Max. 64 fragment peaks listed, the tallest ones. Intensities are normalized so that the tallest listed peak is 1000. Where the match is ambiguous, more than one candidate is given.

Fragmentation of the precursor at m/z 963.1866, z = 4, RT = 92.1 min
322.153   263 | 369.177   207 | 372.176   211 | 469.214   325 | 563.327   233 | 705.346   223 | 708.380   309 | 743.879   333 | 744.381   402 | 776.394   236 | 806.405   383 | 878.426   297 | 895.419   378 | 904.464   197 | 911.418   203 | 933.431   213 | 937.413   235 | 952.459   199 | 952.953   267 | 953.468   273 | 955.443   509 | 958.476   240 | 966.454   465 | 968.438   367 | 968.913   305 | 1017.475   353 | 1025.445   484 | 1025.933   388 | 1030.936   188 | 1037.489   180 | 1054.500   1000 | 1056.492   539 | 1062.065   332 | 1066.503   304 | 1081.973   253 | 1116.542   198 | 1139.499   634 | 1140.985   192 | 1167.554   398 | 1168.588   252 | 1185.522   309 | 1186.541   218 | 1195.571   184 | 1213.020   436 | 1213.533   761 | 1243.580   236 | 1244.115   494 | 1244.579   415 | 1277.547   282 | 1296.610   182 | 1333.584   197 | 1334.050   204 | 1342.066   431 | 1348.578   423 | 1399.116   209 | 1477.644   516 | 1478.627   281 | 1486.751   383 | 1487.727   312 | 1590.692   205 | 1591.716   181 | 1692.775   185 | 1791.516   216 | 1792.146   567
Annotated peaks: a2 (322.153), int. IEE (372.176), b7-H2O++ (469.214), y4 (563.327), y7 (806.405), b7-H2O (937.413), y8 (953.468), b7 (955.443), y16++ (968.438), y17++ (1025.445), b8-NH3 (1037.489), b8 (1054.500), y9 (1056.492), y18++ (1081.973), y19++ (1139.499), y29+++ (1167.554), y10 (1185.522), y20++ (1213.020), y21++ (1277.547), b10 (1296.610), y22-NH3++ (1333.584), y22++ (1342.066), y11 (1348.578), y12 (1477.644), y13 (1590.692)
Putative peptide: WYKFNDTVIEEFDLNDETLEYECFGGEYRPK - 99%
Mods: none
Elemental formula: C176H245N39O57S
Theoretical neutral mass: 3848.7192 Da
Explained intensity: 45%
Organism: Homo sapiens
Neutral mass: 3848.717 Da
Residues the ladder does not order: W1-Y2, K3-T7, D16-T18, G25-E27, Y28-K31

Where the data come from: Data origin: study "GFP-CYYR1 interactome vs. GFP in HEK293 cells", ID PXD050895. The specimen is from Homo sapiens. Sample conditions: strain: HEK293; material: cell lysate; extract: GFP-Trap affinity pull-down. Proteins were subjected to digestion with trypsin. Fragmentation was carried out by HCD, with Q Exactive HF-X as the instrument.